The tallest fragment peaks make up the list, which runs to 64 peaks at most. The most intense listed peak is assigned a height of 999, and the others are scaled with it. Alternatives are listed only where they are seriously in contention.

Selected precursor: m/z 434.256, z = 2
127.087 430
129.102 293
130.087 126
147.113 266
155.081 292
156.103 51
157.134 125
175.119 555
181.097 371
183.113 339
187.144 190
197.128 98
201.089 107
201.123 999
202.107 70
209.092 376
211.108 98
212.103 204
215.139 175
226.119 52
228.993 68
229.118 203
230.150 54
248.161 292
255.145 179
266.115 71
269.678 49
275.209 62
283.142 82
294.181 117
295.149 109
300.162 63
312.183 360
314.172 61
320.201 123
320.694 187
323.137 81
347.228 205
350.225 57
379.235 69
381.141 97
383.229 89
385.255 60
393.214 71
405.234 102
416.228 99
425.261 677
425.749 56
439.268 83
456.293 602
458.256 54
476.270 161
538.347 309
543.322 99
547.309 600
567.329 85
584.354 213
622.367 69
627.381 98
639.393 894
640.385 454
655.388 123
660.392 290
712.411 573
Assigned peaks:
a2	201.123
y5	639.393
y3	425.261
y1	175.119
y4	538.347
b2	229.118
y5++	320.201
y2-NH3	295.149
b2-H2O	211.108
y5-NH3	622.367
y4++	269.678
Peptide: EVTLIHR (0.99)
Mods: none | Monoisotopic mass: 866.4974 Da | Bonds covered: 4 of 6 | Neutral mass: 866.497 Da | Order not shown by the fragments: E1-V2, I5-H6

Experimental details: Sample conditions: organism: Metallosphaera javensis; material: whole cells; treatment: none (host monoculture). Cleaved with trypsin. Tandem mass spectra were obtained on Orbitrap Exploris 480 by means of HCD fragmentation.